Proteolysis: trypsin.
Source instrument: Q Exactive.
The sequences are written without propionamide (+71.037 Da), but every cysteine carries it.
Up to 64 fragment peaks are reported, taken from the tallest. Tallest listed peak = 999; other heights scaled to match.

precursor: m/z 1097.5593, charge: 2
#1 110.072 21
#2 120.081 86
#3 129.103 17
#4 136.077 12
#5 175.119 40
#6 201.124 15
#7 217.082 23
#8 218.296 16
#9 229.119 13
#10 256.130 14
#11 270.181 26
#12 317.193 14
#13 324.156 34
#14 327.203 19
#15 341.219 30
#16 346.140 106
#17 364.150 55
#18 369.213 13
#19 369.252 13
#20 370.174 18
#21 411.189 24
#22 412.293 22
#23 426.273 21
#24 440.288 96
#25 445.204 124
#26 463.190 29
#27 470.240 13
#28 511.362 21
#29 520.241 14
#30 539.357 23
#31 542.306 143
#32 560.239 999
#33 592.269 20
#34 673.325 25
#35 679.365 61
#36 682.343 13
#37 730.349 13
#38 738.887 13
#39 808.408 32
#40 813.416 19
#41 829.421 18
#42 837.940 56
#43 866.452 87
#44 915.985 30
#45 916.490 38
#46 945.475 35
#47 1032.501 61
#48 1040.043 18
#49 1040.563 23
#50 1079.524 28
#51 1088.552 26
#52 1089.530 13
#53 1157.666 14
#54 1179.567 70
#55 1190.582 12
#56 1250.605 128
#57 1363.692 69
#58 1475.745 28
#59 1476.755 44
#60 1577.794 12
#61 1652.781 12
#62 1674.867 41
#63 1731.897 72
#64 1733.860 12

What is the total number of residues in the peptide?
Number of residues: 21.

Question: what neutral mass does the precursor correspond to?
Using (m/z − 1.00728) × 2, the mass is 2193.104 Da.

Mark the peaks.
ion	m/z
y1 +R	175.119
y3 +AA	317.193
y6 +PGA	542.306
y7 +H	679.365
y8 +E	808.408
y9 +H	945.475
y10 +S	1032.501
y11 +F	1179.567
y12 +A	1250.605
y13 +I	1363.692
y13^2	682.343
y14^2 +L	738.887
y16 +PT	1674.867
y16^2	837.940
y17 +G	1731.897
y17^2	866.452
y18^2 +V	915.985
y20^2 +TF	1040.043
b2 +DT	217.082
b3 +F	364.150
b5 +VG	520.241
y16-17^2	829.421
b3-18	346.140
b4-18	445.204
b8-18	813.416
prec-18^2	1088.552
internal GPT	256.130
internal GPTL	369.213
H immonium	110.072
F immonium	120.081
y18^2 iso1	916.490

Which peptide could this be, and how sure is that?
DTFVGPTLIAFSHEHPGAAAR, confident

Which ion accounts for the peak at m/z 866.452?
The peak at m/z 866.452 is the ion y17^2, which here means the last 17 residues (GPTLIAFSHEHPGAAAR), charge 2+.

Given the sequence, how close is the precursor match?
From the calculated m/z, 1097.5556, an error of +3.3 ppm follows.